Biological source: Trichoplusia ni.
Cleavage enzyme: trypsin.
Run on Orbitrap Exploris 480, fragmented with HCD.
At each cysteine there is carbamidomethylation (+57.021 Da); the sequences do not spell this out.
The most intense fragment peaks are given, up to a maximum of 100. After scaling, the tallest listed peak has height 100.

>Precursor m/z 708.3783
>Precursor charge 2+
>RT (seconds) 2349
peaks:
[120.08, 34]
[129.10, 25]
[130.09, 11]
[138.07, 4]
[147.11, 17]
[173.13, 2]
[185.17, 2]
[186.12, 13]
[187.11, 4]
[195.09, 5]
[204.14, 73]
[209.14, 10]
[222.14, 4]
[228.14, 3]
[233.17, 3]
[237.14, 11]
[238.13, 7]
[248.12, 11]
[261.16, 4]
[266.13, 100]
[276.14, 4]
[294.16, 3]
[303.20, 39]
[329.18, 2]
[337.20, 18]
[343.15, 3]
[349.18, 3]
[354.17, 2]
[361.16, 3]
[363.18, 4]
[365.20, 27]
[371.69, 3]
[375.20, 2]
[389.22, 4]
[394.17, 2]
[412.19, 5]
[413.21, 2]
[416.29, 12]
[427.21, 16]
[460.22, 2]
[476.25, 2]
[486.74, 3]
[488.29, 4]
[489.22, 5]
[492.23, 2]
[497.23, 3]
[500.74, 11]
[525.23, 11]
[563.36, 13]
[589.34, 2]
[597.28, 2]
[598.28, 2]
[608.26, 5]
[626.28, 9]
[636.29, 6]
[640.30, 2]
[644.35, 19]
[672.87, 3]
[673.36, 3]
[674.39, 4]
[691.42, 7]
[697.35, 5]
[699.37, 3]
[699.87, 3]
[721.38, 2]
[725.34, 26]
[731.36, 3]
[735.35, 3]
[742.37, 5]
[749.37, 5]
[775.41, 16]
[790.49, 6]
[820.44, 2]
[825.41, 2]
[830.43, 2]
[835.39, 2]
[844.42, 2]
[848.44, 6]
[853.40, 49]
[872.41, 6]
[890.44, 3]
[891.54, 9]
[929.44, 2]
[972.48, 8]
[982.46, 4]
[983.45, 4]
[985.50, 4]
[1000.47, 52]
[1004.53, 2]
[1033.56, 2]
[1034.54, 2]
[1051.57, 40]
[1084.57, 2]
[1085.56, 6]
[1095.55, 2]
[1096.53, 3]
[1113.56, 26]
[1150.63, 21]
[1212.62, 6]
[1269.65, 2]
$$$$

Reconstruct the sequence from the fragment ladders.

The precursor, m/z 708.3783 with charge state 2+, has neutral mass 1414.742 Da.

The y series goes from the C-terminus, and its starting value is water plus a proton (19.018):
y1 147.11: +128.09 = K
y2 204.14: +57.03 = G
y3 303.20: +99.06 = V
y4 416.29: +113.09 = L/I
y5 563.36: +147.07 = F
y6 691.42: +128.06 = Q
y7 790.49: +99.07 = V
y8 891.54: +101.05 = T
y9 1051.57: +160.03 = C(+57.02)
y10 1150.63: +99.06 = V
From: last y ion; to: whole peptide (MH+); difference: 265.12 = a gap that could be H + Q

The b-ion series, read from the N-terminus, with a start of 1.007 (one proton):
b ion 266.13: +265.12 = a gap that could be H + Q
b ion 365.20: +99.07 = V
b ion 525.23: +160.03 = C(+57.02)
b ion 626.28: +101.05 = T
b ion 725.34: +99.06 = V
b ion 853.40: +128.06 = Q
b ion 1000.47: +147.07 = F
b ion 1113.56: +113.09 = L/I
b ion 1212.62: +99.06 = V
b ion 1269.65: +57.03 = G
What remains between the final b ion and the whole peptide (MH+, less water)? 128.09 = K

That gives {265.12}VCTVQFLVGK; these steps do not settle the rest. L stands for leucine or isoleucine, which have the same mass.

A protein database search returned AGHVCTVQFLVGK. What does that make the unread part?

- AGH: calculated 265.117, observed 265.12
Its calculated mass is 1414.739 Da, and the precursor gives 1414.742.

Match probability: 0.99
Fragment ions: 266.13 (b3); 204.14 (y2); 1000.47 (b9); 853.40 (b8); 1051.57 (y9); 303.20 (y3); 120.08 (Imm-F); 365.20 (b4); 725.34 (b7); 1113.56 (b10); 129.10 (y1-H2O); 1150.63 (y10); 644.35 (y11++); 337.20 (a4); 147.11 (y1); 427.21 (b8++); 563.36 (y5); 186.12 (y2-H2O); 416.29 (y4); 500.74 (b9++); 525.23 (b5); 248.12 (b3-H2O); 237.14 (internal HV); 130.09 (y1-NH3); 209.14 (internal HV-CO); 626.28 (b6); 891.54 (y8); 972.48 (a9); 691.42 (y6); 238.13 (a3); 1212.62 (b11); 790.49 (y7); 1085.56 (a10); 195.09 (internal GH); 608.26 (b6-H2O); 489.22 (internal CTVQ); 697.35 (a7); 187.11 (y2-NH3); 363.18 (b7++); 389.22 (internal QFL); 983.45 (b9-NH3); 261.16 (internal FL); 982.46 (b9-H2O); 276.14 (internal QF); 488.29 (internal VQFL); 674.39 (y6-NH3); 361.16 (internal VCT); 294.16 (internal GHV); 497.23 (a5); 1096.53 (b10-NH3); 343.15 (internal VCT-H2O); 228.14 (internal VQ); 699.87 (p-NH3++); 699.37 (p-H2O++); 233.17 (internal FL-CO); 476.25 (internal TVQF); 1095.55 (b10-H2O); 375.20 (internal VQF); 598.28 (a6); 1269.65 (b12); 354.17 (b7-H2O++); 329.18 (internal TVQ); 825.41 (a8); 835.39 (b8-H2O); 1033.56 (y9-H2O); 1034.54 (y9-NH3); 460.22 (internal VCTV)